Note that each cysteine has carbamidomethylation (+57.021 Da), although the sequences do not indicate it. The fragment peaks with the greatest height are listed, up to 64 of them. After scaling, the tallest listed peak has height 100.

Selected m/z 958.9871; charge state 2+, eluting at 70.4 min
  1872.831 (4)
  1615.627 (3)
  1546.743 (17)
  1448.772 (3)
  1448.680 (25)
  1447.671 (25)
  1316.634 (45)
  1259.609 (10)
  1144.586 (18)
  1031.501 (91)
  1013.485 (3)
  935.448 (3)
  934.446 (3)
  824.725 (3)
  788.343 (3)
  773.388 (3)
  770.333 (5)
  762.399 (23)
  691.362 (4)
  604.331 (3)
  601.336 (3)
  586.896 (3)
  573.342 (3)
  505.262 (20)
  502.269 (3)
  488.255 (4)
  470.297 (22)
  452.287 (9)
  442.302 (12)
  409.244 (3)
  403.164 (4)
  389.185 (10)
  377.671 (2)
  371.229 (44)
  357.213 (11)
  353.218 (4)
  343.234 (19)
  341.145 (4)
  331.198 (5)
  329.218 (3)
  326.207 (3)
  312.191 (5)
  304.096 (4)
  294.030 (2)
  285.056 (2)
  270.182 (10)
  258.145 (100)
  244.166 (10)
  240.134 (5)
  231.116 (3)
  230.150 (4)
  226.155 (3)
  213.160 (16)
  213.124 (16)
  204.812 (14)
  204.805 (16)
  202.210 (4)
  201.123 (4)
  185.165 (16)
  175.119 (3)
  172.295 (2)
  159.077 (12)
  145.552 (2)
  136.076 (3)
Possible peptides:
* TGVIVMGDLPGDASVSSSPK: 99%
Calculated monoisotopic mass: 1915.9561 Da
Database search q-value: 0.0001
Residues whose order the peaks leave open: T1-G2, G11-D12, P19-K20
Assigned peaks: 159.08 b2 | 185.17 int(VI-CO) | 213.16 int(VI) | 226.16 y2-H2O | 230.15 a3 | 231.12 int(VM) | 240.13 b3-H2O | 244.17 y2 | 258.15 b3 | 270.18 int(GVI) | 304.10 int(MGD) | 331.20 y3 | 341.15 int(PGDA) | 343.23 a4 | 353.22 b4-H2O | 371.23 b4 | 403.16 int(VMGD) | 442.30 a5 | 452.29 b5-H2O | 470.30 b5 | 505.26 y5 | 573.34 a6 | 601.34 b6 | 604.33 y6 | 691.36 y7 | 762.40 y8 | 773.39 b8 | 934.45 y10 | 935.45 y10 iso1 | 1013.49 y11-H2O | 1031.50 y11 | 1144.59 y12 | 1259.61 y13 | 1316.63 y14 | 1447.67 y15 | 1448.68 y15 iso1 | 1546.74 y16

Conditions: Digestion: trypsin. The data come from Q Exactive.